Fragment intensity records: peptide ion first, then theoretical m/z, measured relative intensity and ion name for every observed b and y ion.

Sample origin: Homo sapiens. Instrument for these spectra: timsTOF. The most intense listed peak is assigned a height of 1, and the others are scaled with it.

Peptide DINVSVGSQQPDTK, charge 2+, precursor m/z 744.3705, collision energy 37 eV
343.161(1.000) [b3]
460.240(0.947) [y4]
685.352(0.937) [b7]
588.299(0.842) [y5]
1259.623(0.748) [y12]
860.411(0.674) [y8]
529.262(0.653) [b5]
900.442(0.579) [b9]
959.479(0.579) [y9]
1145.580(0.526) [y11]
716.357(0.505) [y6]
1046.511(0.495) [y10]
803.389(0.474) [y7]
442.230(0.442) [b4]
1028.501(0.400) [b10]

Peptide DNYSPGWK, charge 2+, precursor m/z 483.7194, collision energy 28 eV
487.266(1.000) [y4]
574.298(0.686) [y5]
737.362(0.642) [y6]
333.192(0.239) [y2]
390.214(0.155) [y3]
393.140(0.098) [b3]
230.077(0.078) [b2]
634.247(0.068) [b6]
851.405(0.044) [y7]

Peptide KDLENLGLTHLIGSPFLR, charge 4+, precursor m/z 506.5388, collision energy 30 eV
561.301(1.000) [b10(2+)]
532.324(0.974) [y4]
520.306(0.965) [y9(2+)]
617.843(0.931) [b11(2+)]
486.256(0.783) [b4]
357.213(0.756) [b3]
435.271(0.696) [y3]
655.883(0.574) [y12(2+)]
902.546(0.557) [y8]
676.378(0.478) [y6]
1039.605(0.478) [y9]
288.203(0.452) [y2]
619.356(0.400) [y5]
600.299(0.330) [b5]
789.462(0.287) [y7]
883.488(0.200) [b8]

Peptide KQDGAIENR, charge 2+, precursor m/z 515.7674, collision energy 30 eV
429.209(1.000) [b4]
659.347(1.000) [y6]
902.433(0.787) [y8]
418.204(0.685) [y3]
856.416(0.657) [b8]
531.289(0.639) [y4]
774.374(0.639) [y7]
500.246(0.519) [b5]
289.162(0.500) [y2]
372.188(0.389) [b3]
742.373(0.167) [b7]